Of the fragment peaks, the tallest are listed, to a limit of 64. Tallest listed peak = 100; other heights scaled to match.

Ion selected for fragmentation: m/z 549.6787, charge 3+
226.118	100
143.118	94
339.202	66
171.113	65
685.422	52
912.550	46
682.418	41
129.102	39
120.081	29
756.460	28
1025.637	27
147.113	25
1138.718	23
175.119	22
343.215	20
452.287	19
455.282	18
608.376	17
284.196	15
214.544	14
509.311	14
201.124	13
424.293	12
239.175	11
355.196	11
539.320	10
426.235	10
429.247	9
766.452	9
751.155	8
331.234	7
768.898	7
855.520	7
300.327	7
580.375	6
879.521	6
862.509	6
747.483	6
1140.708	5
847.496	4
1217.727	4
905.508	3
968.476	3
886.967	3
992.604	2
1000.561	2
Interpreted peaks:
- 129.10: y1-H2O
- 143.12: a2
- 147.11: y1
- 171.11: b2
- 226.12: PQ internal
- 284.20: b3
- 331.23: y3
- 339.20: LPQ internal
- 343.22: y6 2+
- 355.20: PEK internal
- 426.24: APEK internal
- 452.29: LLPQ internal
- 455.28: y13 3+
- 509.31: b5
- 539.32: PEKAI internal
- 608.38: PQLLGV internal
- 682.42: y13 2+
- 685.42: y6
- 756.46: y7
- 912.55: y9
- 1025.64: y10
- 1138.72: y11
Top candidate: GLLPQLLGVAPEKAIK, 0.75; GLIPQLIGVAPEKAIK, 0.25
Neutral mass: 1646.014 Da

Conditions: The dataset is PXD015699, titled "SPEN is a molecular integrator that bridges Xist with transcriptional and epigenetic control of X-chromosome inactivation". The specimen is from Mus musculus. Conditions of this sample: material: nuclear extract; extract: GFP-trap immunoprecipitate. Cleavage enzyme: trypsin. Peptides were fragmented with HCD and the spectra were recorded on Q Exactive HF-X.